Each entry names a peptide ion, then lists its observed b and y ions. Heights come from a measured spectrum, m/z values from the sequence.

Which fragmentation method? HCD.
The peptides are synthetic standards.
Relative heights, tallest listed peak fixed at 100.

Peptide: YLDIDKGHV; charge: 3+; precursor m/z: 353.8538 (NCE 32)
pk 118.086 28 = y1
pk 255.145 100 = y2
pk 278.148 14 = y5 2+
pk 312.167 66 = y3
pk 334.690 19 = y6 2+
pk 392.203 27 = y7 2+
pk 440.262 50 = y4
pk 555.289 86 = y5
pk 668.373 38 = y6
pk 783.400 49 = y7

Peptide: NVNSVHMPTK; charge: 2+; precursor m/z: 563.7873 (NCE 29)
pk 147.113 26 = y1
pk 214.119 43 = b2
pk 248.160 3 = y2
pk 328.162 9 = b3
pk 345.213 38 = y3
pk 415.194 3 = b4
pk 457.232 26 = y8 2+
pk 476.254 23 = y4
pk 506.766 22 = y9 2+
pk 613.313 27 = y5
pk 651.321 15 = b6
pk 712.381 13 = y6
pk 782.361 13 = b7
pk 799.413 28 = y7
pk 913.456 100 = y8
pk 980.462 5 = b9

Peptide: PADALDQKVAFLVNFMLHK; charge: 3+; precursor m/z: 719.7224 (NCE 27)
pk 147.113 24 = y1
pk 169.097 50 = b2
pk 284.124 46 = b3
pk 284.172 27 = y2
pk 355.161 40 = b4
pk 395.207 8 = y6 2+
pk 397.256 17 = y3
pk 444.742 10 = y7 2+
pk 468.245 42 = b5
pk 469.751 48 = b9 2+
pk 505.269 31 = b10 2+
pk 528.296 24 = y4
pk 574.818 9 = y9 2+
pk 578.803 22 = b11 2+
pk 583.272 33 = b6
pk 635.346 37 = b12 2+
pk 675.365 16 = y5
pk 684.880 23 = b13 2+
pk 711.331 19 = b7
pk 741.901 10 = b14 2+
pk 787.947 24 = y13 2+
pk 789.408 89 = y6
pk 839.426 14 = b8
pk 845.461 53 = y14 2+
pk 888.476 71 = y7
pk 902.003 37 = y15 2+
pk 937.521 33 = y16 2+
pk 938.494 34 = b9
pk 995.035 100 = y17 2+
pk 1001.560 35 = y8
pk 1009.531 17 = b10
pk 1030.553 50 = y18 2+
pk 1148.629 34 = y9
pk 1219.666 38 = y10
pk 1269.684 15 = b12
pk 1318.734 14 = y11

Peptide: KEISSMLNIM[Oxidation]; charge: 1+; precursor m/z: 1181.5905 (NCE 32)
pk 258.145 14 = b2
pk 279.137 21 = y2
pk 371.229 28 = b3
pk 393.180 14 = y3
pk 458.261 17 = b4
pk 506.264 12 = y4
pk 545.293 14 = b5
pk 676.333 77 = b6
pk 789.417 99 = b7
pk 903.460 92 = b8
pk 1016.544 100 = b9

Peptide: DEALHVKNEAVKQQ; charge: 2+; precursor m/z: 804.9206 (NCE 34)
pk 147.076 50 = y1
pk 245.077 54 = b2
pk 275.135 34 = y2
pk 316.114 75 = b3
pk 403.230 65 = y3
pk 429.198 12 = b4
pk 502.298 12 = y4
pk 518.757 5 = b9 2+
pk 554.275 12 = b10 2+
pk 566.257 100 = b5
pk 573.336 4 = y5
pk 590.825 19 = y10 2+
pk 603.809 10 = b11 2+
pk 647.367 5 = y11 2+
pk 665.325 71 = b6
pk 667.857 13 = b12 2+
pk 682.886 7 = y12 2+
pk 731.886 42 = b13 2+
pk 793.420 10 = b7
pk 816.421 10 = y7
pk 907.463 5 = b8
pk 944.516 25 = y8
pk 1036.506 18 = b9
pk 1043.584 15 = y9
pk 1107.543 31 = b10
pk 1180.643 10 = y10
pk 1206.611 41 = b11
pk 1334.706 7 = b12

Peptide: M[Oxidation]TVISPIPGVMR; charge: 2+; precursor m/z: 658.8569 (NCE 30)
pk 175.119 8 = y1
pk 249.090 68 = b2
pk 306.159 1 = y2
pk 348.159 56 = b3
pk 428.739 1 = y8 2+
pk 461.243 8 = b4
pk 462.249 2 = y4
pk 548.275 6 = b5
pk 559.302 33 = y5
pk 645.328 1 = b6
pk 672.386 1 = y6
pk 758.412 1 = b7
pk 769.439 70 = y7
pk 856.471 100 = y8
pk 969.555 89 = y9
pk 1068.623 23 = y10

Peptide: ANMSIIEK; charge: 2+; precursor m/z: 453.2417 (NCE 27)
pk 147.113 20 = y1
pk 186.087 78 = b2
pk 276.155 29 = y2
pk 317.128 5 = b3
pk 360.702 5 = y6 2+
pk 389.239 39 = y3
pk 404.160 2 = b4
pk 417.723 4 = y7 2+
pk 502.324 49 = y4
pk 517.244 1 = b5
pk 589.356 86 = y5
pk 720.396 100 = y6
pk 759.371 1 = b7
pk 834.439 16 = y7

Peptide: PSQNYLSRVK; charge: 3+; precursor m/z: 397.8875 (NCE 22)
pk 147.113 9 = y1
pk 185.092 5 = b2
pk 245.161 5 = y4 2+
pk 301.703 5 = y5 2+
pk 313.151 3 = b3
pk 383.235 5 = y6 2+
pk 402.282 3 = y3
pk 427.194 40 = b4
pk 440.256 5 = y7 2+
pk 473.741 8 = b8 2+
pk 489.314 81 = y4
pk 504.285 17 = y8 2+
pk 523.275 5 = b9 2+
pk 547.801 100 = y9 2+
pk 590.257 34 = b5
pk 602.398 31 = y5
pk 765.462 2 = y6
pk 879.505 4 = y7

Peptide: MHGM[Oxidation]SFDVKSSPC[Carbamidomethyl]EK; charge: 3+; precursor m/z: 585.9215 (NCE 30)
pk 147.113 15 = y1
pk 267.123 1 = y4 2+
pk 269.107 72 = b2
pk 276.155 5 = y2
pk 326.128 7 = b3
pk 354.136 1 = b6 2+
pk 411.649 4 = b7 2+
pk 418.203 25 = y7 2+
pk 436.186 3 = y3
pk 467.737 56 = y8 2+
pk 473.164 5 = b4
pk 525.250 3 = y9 2+
pk 533.239 28 = y4
pk 560.196 3 = b5
pk 568.747 1 = b10 2+
pk 598.784 3 = y10 2+
pk 620.271 19 = y5
pk 642.300 9 = y11 2+
pk 707.303 100 = y6
pk 715.818 4 = y12 2+
pk 740.805 1 = b13 2+
pk 744.329 78 = y13 2+
pk 812.858 18 = y14 2+
pk 822.291 38 = b7
pk 835.398 23 = y7
pk 921.359 13 = b8
pk 934.466 8 = y8
pk 1049.493 5 = y9
pk 1196.562 1 = y10
pk 1283.594 3 = y11

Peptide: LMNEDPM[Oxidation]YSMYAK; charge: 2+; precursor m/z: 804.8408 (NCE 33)
pk 147.113 22 = y1
pk 218.150 16 = y2
pk 245.132 36 = b2
pk 359.175 20 = b3
pk 381.213 21 = y3
pk 488.217 9 = b4
pk 503.722 30 = y8 2+
pk 512.254 17 = y4
pk 599.286 29 = y5
pk 603.244 9 = b5
pk 762.349 16 = y6
pk 847.332 3 = b7
pk 909.384 7 = y7
pk 1006.437 100 = y8
pk 1121.464 27 = y9
pk 1228.468 15 = b10
pk 1250.507 9 = y10
pk 1364.550 20 = y11
pk 1495.590 3 = y12

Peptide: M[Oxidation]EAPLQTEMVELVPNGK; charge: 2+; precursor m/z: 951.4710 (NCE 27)
pk 147.113 1 = y1
pk 204.134 4 = y2
pk 277.085 33 = b2
pk 318.177 2 = y3
pk 348.122 52 = b3
pk 415.230 100 = y4
pk 445.175 1 = b4
pk 514.298 14 = y5
pk 558.259 5 = b5
pk 627.382 4 = y6
pk 672.845 1 = y12 2+
pk 686.318 5 = b6
pk 756.425 8 = y7
pk 777.913 15 = y14 2+
pk 787.365 2 = b7
pk 813.432 11 = y15 2+
pk 855.493 4 = y8
pk 916.408 2 = b8
pk 986.534 6 = y9
pk 1047.448 2 = b9
pk 1115.577 7 = y10
pk 1146.517 3 = b10
pk 1216.624 14 = y11
pk 1275.560 3 = b11
pk 1344.683 7 = y12
pk 1388.644 4 = b12
pk 1457.767 2 = y13
pk 1487.712 5 = b13
pk 1554.820 33 = y14
pk 1625.857 3 = y15

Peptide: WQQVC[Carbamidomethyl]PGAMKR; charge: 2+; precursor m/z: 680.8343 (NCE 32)
pk 175.119 44 = y1
pk 315.145 55 = b2
pk 410.202 6 = y7 2+
pk 434.254 6 = y3
pk 443.204 31 = b3
pk 542.272 6 = b4
pk 562.313 4 = y5
pk 587.795 7 = y10 2+
pk 659.366 87 = y6
pk 819.396 83 = y7
pk 918.465 52 = y8
pk 1046.523 100 = y9
pk 1174.582 8 = y10

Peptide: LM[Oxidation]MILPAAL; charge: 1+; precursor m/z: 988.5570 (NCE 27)
pk 261.127 6 = b2
pk 371.229 78 = y4
pk 392.167 49 = b3
pk 484.313 8 = y5
pk 505.251 100 = b4
pk 618.335 85 = b5
pk 715.388 6 = b6
pk 786.425 17 = b7
pk 857.462 90 = b8